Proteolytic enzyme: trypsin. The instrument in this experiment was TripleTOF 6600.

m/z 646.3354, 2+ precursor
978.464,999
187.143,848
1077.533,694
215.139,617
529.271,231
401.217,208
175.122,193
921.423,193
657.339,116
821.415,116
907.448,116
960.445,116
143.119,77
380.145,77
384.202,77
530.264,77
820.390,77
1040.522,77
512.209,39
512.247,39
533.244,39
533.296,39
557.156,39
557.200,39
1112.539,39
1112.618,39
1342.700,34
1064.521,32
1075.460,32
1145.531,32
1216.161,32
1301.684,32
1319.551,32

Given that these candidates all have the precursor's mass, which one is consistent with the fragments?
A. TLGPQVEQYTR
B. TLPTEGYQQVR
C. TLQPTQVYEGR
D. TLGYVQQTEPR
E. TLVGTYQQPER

(E)
Matched b and y fragment ions: 3 for A, 3 for B, 3 for C, 4 for D and 8 for E.

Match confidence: 99%
Ions assigned:
y1 +R: 175.122
y3 +PE: 401.217
y4 +Q: 529.271
y5 +Q: 657.339
y6 +Y: 820.390
y8 +GT: 978.464
y9 +V: 1077.533
b2 +TL: 215.139
y4-NH3: 512.247
y8-H2O: 960.445
y9-H2O++: 530.264
a2: 187.143